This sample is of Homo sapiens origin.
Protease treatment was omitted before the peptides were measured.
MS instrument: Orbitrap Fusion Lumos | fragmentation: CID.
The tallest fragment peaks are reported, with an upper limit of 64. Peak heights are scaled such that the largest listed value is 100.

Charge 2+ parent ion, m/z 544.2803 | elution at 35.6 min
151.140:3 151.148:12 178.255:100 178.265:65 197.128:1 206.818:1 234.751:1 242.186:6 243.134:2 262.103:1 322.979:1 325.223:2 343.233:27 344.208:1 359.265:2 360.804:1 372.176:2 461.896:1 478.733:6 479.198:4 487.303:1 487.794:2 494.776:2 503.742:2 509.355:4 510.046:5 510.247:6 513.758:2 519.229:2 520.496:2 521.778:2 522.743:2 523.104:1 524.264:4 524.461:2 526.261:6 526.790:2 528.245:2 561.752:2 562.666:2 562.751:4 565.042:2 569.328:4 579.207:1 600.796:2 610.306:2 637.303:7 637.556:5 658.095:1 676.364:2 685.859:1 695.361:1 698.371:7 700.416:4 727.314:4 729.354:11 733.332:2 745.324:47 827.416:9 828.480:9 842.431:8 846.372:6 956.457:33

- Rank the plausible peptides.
  - KLTPEEEEI (99%)

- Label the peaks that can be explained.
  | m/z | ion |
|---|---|
| 242.186 | b2 |
| 243.134 | y2-18 |
| 325.223 | b3-18 |
| 343.233 | b3 |
| 372.176 | y3-18 |
| 478.733 | b8^2 |
| 519.229 | y4 |
| 569.328 | b5 |
| 698.371 | b6 |
| 727.314 | y6-18 |
| 745.324 | y6 |
| 827.416 | b7 |
| 846.372 | y7 |
| 956.457 | b8 |

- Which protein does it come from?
  Small ribosomal subunit protein eS8 (RPS8, P62241), residues 128 to 136.